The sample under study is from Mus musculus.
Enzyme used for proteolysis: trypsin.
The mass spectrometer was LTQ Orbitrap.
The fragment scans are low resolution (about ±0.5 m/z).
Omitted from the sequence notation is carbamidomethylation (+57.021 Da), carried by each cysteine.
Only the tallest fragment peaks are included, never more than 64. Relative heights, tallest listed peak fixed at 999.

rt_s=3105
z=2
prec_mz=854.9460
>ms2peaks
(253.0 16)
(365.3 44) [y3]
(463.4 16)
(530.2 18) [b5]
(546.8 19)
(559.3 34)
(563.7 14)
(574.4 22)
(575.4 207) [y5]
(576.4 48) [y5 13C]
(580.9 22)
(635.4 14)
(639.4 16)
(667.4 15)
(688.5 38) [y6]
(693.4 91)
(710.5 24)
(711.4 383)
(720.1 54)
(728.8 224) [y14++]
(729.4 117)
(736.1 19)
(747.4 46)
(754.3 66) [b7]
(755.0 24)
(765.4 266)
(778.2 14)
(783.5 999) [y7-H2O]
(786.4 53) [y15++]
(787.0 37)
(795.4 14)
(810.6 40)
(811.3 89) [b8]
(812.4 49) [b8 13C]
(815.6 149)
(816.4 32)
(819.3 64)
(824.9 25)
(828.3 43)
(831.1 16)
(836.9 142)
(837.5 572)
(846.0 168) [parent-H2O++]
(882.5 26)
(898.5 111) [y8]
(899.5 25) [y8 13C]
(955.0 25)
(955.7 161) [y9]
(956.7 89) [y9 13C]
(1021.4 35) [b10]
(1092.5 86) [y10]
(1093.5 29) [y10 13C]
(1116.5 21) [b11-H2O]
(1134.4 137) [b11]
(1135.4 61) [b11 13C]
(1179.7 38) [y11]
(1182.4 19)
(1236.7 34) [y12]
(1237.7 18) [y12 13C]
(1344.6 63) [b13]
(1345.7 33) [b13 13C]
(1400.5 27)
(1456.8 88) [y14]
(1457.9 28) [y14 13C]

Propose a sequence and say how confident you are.
- HDGYGSHGPLLPLPSR(+6) (almost certain)

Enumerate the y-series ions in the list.
y3, y5, y6, y8, y9, y10, y11, y12, y14 and y15.

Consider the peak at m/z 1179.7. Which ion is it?
The peak at m/z 1179.7 belongs to y11, i.e. the last 11 residues (SHGPLLPLPSR), charge 1+.

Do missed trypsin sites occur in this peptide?
The peptide contains none.

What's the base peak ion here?
For m/z 783.5, the assignment is y7-H2O: the last 7 residues (LLPLPSR), charge 1+ after loss of water.